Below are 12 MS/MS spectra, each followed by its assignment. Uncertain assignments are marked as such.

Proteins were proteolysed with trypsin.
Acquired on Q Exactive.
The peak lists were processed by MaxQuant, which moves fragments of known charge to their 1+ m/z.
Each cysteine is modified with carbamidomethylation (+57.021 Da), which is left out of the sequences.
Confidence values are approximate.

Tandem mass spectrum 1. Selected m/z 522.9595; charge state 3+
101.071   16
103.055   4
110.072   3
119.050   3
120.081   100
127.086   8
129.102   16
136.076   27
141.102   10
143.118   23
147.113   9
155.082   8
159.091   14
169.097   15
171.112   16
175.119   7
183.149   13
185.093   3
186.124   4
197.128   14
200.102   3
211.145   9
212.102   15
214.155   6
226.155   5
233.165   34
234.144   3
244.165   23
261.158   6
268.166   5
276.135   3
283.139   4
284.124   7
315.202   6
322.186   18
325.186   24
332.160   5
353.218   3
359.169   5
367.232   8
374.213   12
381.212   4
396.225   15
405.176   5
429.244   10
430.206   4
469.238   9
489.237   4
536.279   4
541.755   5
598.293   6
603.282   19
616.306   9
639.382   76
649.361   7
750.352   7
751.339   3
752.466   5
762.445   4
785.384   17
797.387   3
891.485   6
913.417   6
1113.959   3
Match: LGSPNFAQLPINAPK
ID confidence: secure, 99%
Lower-ranked matches: -
Bonds covered: 9 of 14 | Precursor neutral mass: 1565.857 Da
Peaks accounted for: 101.071: imm(Q), 120.081: imm(F), 129.102: y(1)-H2O, 143.118: a(2), 147.113: y(1), 171.112: b(2), 226.155: y(2)-H2O, 244.165: y(2), 283.139: int. NAP, 315.202: y(3), 325.186: int. PIN, 359.169: int. PNF, 396.225: int. PINA, 429.244: y(4), 430.206: int. PNFA, 469.238: b(5), 598.293: b(6)-H2O, 616.306: b(6), 639.382: y(6), 752.466: y(7), 797.387: b(8)-H2O

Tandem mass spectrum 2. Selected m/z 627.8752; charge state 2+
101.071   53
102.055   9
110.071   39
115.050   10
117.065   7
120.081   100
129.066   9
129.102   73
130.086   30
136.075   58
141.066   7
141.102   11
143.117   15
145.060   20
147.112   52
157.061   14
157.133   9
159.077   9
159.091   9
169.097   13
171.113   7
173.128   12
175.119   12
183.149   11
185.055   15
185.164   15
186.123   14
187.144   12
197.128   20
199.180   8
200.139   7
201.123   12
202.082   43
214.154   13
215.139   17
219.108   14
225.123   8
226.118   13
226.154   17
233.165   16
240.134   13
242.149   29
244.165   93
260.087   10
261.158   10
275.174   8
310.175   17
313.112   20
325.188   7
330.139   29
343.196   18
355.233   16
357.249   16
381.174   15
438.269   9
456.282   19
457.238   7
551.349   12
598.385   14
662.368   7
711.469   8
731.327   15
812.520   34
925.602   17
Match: SNQLTIQLLPK
ID confidence: secure, 99%
Lower-ranked matches: -
Bonds covered: 8 of 10 | Precursor neutral mass: 1253.736 Da
Peaks accounted for: 101.071: imm(Q), 129.102: y(1)-H2O, 130.086: y(1)-NH3, 147.112: y(1), 185.055: b(2)-NH3, 202.082: b(2), 226.154: y(2)-H2O, 244.165: y(2), 313.112: b(3)-NH3, 325.188: int. QLT-H2O, 330.139: b(3), 343.196: int. QLT, 355.233: int. IQL, 357.249: y(3), 456.282: int. QLTI, 457.238: int. NQLT, 598.385: y(5), 711.469: y(6), 812.520: y(7), 925.602: y(8)

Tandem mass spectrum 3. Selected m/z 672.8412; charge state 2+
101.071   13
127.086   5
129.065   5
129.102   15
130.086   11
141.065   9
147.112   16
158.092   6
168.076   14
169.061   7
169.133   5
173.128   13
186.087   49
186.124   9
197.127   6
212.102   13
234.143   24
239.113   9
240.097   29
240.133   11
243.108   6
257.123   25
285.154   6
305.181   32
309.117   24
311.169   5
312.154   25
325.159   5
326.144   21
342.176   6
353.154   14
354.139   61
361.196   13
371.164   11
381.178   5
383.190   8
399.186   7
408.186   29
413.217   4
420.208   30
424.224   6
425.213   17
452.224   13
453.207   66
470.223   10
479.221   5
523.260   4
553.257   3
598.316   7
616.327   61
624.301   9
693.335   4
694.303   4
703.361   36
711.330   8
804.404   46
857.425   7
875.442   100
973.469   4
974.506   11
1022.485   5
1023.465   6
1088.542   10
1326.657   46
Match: QGANVATSPVDASK
ID confidence: secure, 99%
Lower-ranked matches: -
Bonds covered: 11 of 13 | Precursor neutral mass: 1343.668 Da
Peaks accounted for: 101.071: a(1), 129.065: int. GA, 129.102: y(1)-H2O, 130.086: y(1)-NH3, 147.112: y(1), 158.092: a(2), 168.076: b(2)-H2O, 169.061: b(2)-NH3, 169.133: int. PV-CO, 186.087: b(2), 197.127: int. PV, 234.143: y(2), 239.113: b(3)-H2O, 240.097: b(3)-NH3, 243.108: int. GAN, 257.123: b(3), 285.154: int. ANV, 305.181: y(3), 312.154: int. PVD, 342.176: int. GANV, 353.154: b(4)-H2O, 354.139: b(4)-NH3, 371.164: b(4), 383.190: int. PVDA, 399.186: int. SPVD, 420.208: y(4), 452.224: b(5)-H2O, 453.207: b(5)-NH3, 470.223: int. PVDAS, 523.260: b(6)-H2O, 598.316: y(6)-H2O, 616.327: y(6), 624.301: b(7)-H2O, 703.361: y(7), 711.330: b(8)-H2O, 804.404: y(8), 857.425: y(9)-H2O, 875.442: y(9), 974.506: y(10), 1022.485: b(11)-H2O, 1023.465: b(11)-NH3, 1088.542: y(11)

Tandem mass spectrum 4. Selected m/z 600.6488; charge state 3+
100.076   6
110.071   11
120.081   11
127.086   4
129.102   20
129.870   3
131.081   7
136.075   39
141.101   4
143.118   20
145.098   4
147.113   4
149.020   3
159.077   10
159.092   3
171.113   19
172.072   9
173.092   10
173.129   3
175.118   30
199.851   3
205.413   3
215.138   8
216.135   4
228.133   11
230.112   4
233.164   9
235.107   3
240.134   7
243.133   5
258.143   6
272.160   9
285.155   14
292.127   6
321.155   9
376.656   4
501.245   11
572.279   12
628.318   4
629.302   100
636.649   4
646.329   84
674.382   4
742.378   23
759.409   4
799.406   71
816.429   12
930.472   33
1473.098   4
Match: ATSKDTIGNLGLGAYYR
ID confidence: probable, 90%
Lower-ranked matches: -
Bonds covered: 7 of 16 | Precursor neutral mass: 1798.925 Da
Peaks accounted for: 136.075: imm(Y), 143.118: int. IG-CO, 145.098: a(2), 171.113: int. IG, 172.072: int. GN, 173.092: b(2), 175.118: y(1), 215.138: int. TI, 216.135: int. SK, 228.133: int. NL, 235.107: int. AY, 272.160: int. TIG, 285.155: int. IGN, 292.127: int. GAY, 321.155: y(2)-NH3, 501.245: y(3), 572.279: y(4), 629.302: y(5), 742.378: y(6), 799.406: y(7)

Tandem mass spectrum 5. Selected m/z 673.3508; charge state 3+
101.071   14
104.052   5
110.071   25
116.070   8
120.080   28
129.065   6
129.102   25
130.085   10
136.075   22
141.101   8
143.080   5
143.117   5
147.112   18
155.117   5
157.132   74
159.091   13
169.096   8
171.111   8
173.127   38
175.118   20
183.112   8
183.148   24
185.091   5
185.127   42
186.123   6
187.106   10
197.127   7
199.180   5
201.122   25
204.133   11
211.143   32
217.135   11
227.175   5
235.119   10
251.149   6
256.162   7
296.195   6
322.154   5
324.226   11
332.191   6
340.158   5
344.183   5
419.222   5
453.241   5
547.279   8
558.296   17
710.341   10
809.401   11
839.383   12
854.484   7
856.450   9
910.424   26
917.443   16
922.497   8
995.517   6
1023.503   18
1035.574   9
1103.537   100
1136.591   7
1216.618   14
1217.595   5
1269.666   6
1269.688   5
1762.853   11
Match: LSLGGGMSVLPSTAEEWKR
ID confidence: uncertain, 60%
Lower-ranked matches: -
Precursor neutral mass: 2017.031 Da
Peaks accounted for: 104.052: imm(M), 159.091: imm(W), 173.127: a(2), 175.118: y(1), 183.112: b(2)-H2O, 201.122: b(2), 296.195: b(3)-H2O, 1103.537: y(9), 1216.618: y(10)

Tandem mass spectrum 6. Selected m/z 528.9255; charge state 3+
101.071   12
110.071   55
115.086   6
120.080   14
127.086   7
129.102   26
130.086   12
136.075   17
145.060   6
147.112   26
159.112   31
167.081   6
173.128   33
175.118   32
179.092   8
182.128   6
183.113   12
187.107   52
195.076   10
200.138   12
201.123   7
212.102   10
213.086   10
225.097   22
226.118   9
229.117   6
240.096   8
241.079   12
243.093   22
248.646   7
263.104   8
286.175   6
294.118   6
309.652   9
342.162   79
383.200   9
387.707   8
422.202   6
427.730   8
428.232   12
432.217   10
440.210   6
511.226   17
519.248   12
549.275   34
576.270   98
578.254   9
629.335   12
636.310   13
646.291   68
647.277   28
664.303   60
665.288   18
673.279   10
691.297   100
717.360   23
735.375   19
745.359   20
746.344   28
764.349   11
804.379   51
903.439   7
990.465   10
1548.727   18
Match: QELSHSVIDGSQER
ID confidence: secure, 99%
Lower-ranked matches: -
Bonds covered: 7 of 13 | Precursor neutral mass: 1583.755 Da
Peaks accounted for: 101.071: a(1), 110.071: imm(H), 175.118: y(1), 240.096: b(2)-H2O, 241.079: b(2)-NH3, 432.217: y(3), 440.210: b(4)-H2O, 519.248: y(4), 576.270: y(5), 578.254: b(5)-NH3, 664.303: b(6)-H2O, 665.288: b(6)-NH3, 673.279: y(6)-H2O, 691.297: y(6), 764.349: b(7)-NH3, 804.379: y(7), 903.439: y(8)

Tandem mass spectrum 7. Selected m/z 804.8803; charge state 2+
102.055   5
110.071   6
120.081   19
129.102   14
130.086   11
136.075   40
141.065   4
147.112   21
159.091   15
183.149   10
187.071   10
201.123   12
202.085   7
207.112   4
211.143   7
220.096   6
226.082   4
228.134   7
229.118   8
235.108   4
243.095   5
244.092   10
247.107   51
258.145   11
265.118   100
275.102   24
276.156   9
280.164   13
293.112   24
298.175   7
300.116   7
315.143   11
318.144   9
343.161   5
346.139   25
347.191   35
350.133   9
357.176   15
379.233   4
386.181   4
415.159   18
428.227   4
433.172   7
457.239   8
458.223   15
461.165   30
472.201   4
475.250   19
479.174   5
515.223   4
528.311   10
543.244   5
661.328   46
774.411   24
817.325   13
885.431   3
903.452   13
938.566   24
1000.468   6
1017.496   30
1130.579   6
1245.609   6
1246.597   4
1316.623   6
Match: EYADLNEIWQAEK
ID confidence: secure, 99%
Lower-ranked matches: -
Bonds covered: 11 of 12 | Precursor neutral mass: 1607.746 Da
Peaks accounted for: 102.055: a(1), 129.102: y(1)-H2O, 130.086: y(1)-NH3, 136.075: imm(Y), 147.112: y(1), 159.091: imm(W), 187.071: int. AD, 201.123: int. DL-CO, 207.112: int. YA-CO, 226.082: int. NE-H2O, 228.134: int. LN, 229.118: int. DL, 235.108: int. YA, 244.092: int. NE, 258.145: y(2)-H2O, 265.118: a(2), 275.102: b(2)-H2O, 276.156: y(2), 293.112: b(2), 315.143: int. WQ, 343.161: int. DLN, 346.139: b(3)-H2O, 347.191: y(3), 350.133: int. YAD, 357.176: int. LNE, 386.181: int. WQA, 428.227: int. IWQ, 457.239: y(4)-H2O, 458.223: y(4)-NH3, 461.165: b(4)-H2O, 472.201: int. DLNE, 475.250: y(4), 479.174: b(4), 515.223: int. WQAE, 661.328: y(5), 774.411: y(6), 817.325: b(7)-H2O, 903.452: y(7), 1000.468: y(8)-NH3, 1017.496: y(8), 1130.579: y(9), 1245.609: y(10)

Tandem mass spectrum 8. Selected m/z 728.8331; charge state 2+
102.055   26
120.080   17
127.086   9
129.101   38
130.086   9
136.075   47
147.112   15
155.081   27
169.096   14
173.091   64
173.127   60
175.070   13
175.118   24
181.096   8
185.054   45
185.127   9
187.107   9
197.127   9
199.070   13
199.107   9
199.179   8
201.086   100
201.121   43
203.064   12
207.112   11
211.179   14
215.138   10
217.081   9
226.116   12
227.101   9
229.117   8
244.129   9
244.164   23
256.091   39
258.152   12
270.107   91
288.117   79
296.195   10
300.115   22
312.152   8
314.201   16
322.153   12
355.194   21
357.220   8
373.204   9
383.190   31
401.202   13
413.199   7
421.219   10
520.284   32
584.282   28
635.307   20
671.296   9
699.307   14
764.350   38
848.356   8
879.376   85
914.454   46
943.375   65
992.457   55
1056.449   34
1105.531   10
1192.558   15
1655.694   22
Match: AESLLDEDYVM(ox)R
ID confidence: secure, 99%
Lower-ranked matches: -
Bonds covered: 9 of 11 | Precursor neutral mass: 1455.652 Da
Peaks accounted for: 102.055: imm(E), 136.075: imm(Y), 173.091: a(2), 175.118: y(1), 201.086: b(2), 270.107: b(3)-H2O, 288.117: b(3), 322.153: y(2), 357.220: y(3)-CH4SO, 373.204: a(4), 383.190: b(4)-H2O, 401.202: b(4), 421.219: y(3), 520.284: y(4)-CH4SO, 584.282: y(4), 635.307: y(5)-CH4SO, 699.307: y(5), 764.350: y(6)-CH4SO, 879.376: y(7)-CH4SO, 943.375: y(7), 992.457: y(8)-CH4SO, 1056.449: y(8)

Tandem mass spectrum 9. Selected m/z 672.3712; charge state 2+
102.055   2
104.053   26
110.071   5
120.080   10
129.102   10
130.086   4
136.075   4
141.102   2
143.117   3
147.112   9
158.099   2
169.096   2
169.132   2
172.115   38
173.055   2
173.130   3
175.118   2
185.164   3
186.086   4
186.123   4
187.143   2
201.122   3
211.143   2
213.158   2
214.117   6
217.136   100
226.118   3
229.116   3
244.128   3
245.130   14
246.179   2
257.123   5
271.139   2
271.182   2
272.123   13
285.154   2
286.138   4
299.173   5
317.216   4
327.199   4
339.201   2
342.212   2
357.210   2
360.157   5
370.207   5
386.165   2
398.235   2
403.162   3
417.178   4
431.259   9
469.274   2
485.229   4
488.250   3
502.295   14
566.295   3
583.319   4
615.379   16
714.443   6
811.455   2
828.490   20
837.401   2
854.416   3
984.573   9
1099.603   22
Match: MIDGVNVLANAVK
ID confidence: secure, 99%
Lower-ranked matches: -
Bonds covered: 11 of 12 | Precursor neutral mass: 1342.728 Da
Peaks accounted for: 104.053: imm(M), 129.102: y(1)-H2O, 130.086: y(1)-NH3, 147.112: y(1), 173.055: int. DG, 185.164: int. VL-CO, 186.086: int. AN, 186.123: int. VN-CO, 201.122: int. ID-CO, 213.158: int. VL, 214.117: int. VN, 217.136: a(2), 229.116: int. ID, 245.130: b(2), 246.179: y(2), 257.123: int. ANA, 271.139: int. GVN, 272.123: int. DGV, 285.154: int. NAV, 286.138: int. IDG, 317.216: y(3), 327.199: int. NVL, 360.157: b(3), 370.207: int. GVNV, 386.165: int. DGVN, 398.235: int. NVLA, 417.178: b(4), 431.259: y(4), 502.295: y(5), 615.379: y(6), 714.443: y(7), 811.455: y(8)-NH3, 828.490: y(8), 984.573: y(10), 1099.603: y(11)

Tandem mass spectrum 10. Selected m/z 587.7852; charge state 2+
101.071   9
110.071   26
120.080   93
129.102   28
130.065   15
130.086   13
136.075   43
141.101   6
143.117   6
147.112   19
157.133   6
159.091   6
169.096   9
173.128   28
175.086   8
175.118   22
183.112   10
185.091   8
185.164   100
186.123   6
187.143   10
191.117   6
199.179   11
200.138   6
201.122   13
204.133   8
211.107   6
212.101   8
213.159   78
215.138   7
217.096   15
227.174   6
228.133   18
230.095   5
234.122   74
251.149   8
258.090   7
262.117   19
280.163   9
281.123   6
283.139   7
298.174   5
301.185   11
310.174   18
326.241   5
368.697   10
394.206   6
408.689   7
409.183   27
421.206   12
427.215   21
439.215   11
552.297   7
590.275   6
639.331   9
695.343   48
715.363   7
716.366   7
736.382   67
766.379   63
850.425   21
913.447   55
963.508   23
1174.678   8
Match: NFFAGGYGSVR
ID confidence: probable, 90%
Lower-ranked matches: -
Bonds covered: 4 of 10 | Precursor neutral mass: 1173.556 Da
Peaks accounted for: 120.080: imm(F), 136.075: imm(Y), 175.118: y(1), 234.122: a(2), 262.117: b(2), 409.183: b(3), 695.343: y(7), 766.379: y(8), 913.447: y(9)

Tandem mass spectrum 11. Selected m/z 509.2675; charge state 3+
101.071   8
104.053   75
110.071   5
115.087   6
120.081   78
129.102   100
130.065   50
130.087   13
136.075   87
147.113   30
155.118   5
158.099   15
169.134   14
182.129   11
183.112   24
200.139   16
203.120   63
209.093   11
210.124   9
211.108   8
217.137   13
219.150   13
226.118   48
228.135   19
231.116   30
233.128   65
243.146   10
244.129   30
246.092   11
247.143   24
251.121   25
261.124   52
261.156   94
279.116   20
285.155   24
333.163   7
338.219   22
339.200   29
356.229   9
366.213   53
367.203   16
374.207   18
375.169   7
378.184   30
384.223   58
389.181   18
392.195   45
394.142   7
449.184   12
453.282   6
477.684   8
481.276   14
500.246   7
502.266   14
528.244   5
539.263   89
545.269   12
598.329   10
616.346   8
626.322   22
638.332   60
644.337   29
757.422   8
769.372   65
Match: QVGVPYIMVFMNK
ID confidence: secure, 99%
Lower-ranked matches: -
Bonds covered: 11 of 12 | Precursor neutral mass: 1524.781 Da
Peaks accounted for: 101.071: a(1), 104.053: imm(M), 120.081: imm(F), 129.102: y(1)-H2O, 130.087: y(1)-NH3, 136.075: imm(Y), 147.113: y(1), 200.139: a(2), 203.120: int. MV-CO, 210.124: b(2)-H2O, 211.108: b(2)-NH3, 219.150: int. VF-CO, 228.135: b(2), 231.116: int. MV, 233.128: int. PY-CO, 243.146: y(2)-H2O, 244.129: y(2)-NH3, 246.092: int. MN, 247.143: int. VF, 251.121: int. FM-CO, 261.124: int. PY, 261.156: y(2), 279.116: int. FM, 285.155: b(3), 356.229: a(4), 366.213: b(4)-H2O, 374.207: int. PYI, 375.169: y(3)-NH3, 378.184: int. MVF, 384.223: b(4), 392.195: y(3), 453.282: a(5), 481.276: b(5), 539.263: y(4), 616.346: a(6), 626.322: b(6)-H2O, 638.332: y(5), 644.337: b(6), 757.422: b(7), 769.372: y(6)

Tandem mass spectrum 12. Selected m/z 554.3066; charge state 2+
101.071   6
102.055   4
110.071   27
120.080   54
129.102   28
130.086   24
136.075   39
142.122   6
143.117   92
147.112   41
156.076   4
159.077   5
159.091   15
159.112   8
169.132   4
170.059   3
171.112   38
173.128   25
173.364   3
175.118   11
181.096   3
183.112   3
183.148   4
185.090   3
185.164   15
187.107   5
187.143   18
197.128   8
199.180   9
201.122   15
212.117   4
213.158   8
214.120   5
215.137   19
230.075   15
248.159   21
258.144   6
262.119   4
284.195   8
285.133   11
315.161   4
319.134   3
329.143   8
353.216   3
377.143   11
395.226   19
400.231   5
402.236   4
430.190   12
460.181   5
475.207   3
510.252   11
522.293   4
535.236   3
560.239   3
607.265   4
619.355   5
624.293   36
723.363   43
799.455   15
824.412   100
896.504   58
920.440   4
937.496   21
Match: GLITVNDFTK
ID confidence: secure, 99%
Lower-ranked matches: -
Bonds covered: 8 of 9 | Precursor neutral mass: 1106.599 Da
Peaks accounted for: 120.080: imm(F), 129.102: y(1)-H2O, 130.086: y(1)-NH3, 143.117: a(2), 147.112: y(1), 171.112: b(2), 173.128: int. TV-CO, 183.112: int. TV-H2O, 187.143: int. IT-CO, 197.128: int. IT-H2O, 201.122: int. TV, 215.137: int. IT, 230.075: int. ND, 248.159: y(2), 284.195: b(3), 329.143: int. VND, 377.143: int. NDF, 395.226: y(3), 430.190: int. TVND, 510.252: y(4), 607.265: y(5)-NH3, 624.293: y(5), 723.363: y(6), 824.412: y(7), 937.496: y(8)